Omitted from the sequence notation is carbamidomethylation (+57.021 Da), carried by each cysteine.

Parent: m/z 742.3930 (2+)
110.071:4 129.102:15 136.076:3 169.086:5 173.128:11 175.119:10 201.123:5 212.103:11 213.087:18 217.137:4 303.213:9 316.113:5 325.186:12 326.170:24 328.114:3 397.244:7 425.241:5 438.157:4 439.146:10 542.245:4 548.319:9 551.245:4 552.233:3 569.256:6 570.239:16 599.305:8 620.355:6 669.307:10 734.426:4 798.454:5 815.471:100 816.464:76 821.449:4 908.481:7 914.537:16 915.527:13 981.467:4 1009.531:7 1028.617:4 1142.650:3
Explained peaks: [(175.119, "y1 +R"), (303.213, "y2 +K"), (816.464, "y7"), (915.527, "y8 +V"), (1028.617, "y9 +L"), (1142.650, "y10 +N"), (620.355, "y11++ +P"), (569.256, "b5"), (798.454, "y7-H2O"), (438.157, "b4-H2O"), (439.146, "b4-NH3"), (551.245, "b5-H2O"), (552.233, "b5-NH3"), (325.186, "int(PNL)"), (397.244, "int(LVPS)")]
Suggested sequence: EDPNLVPSITN[Deamidated]KR (prob. 40%)

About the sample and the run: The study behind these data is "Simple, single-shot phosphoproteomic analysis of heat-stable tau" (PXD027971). Species in the dataset: Macaca mulatta and Rattus norvegicus. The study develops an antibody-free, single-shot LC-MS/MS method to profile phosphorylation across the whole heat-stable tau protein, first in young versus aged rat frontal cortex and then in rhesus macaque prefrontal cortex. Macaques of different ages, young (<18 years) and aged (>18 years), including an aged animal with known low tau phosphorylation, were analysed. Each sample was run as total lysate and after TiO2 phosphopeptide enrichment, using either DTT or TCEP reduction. Sample details: material: dorsolateral prefrontal cortex; time: 15.5 years of age; age group: young; extract: heat-stable fraction, total lysate (unenriched). Digest: trypsin. Data were collected on Q Exactive.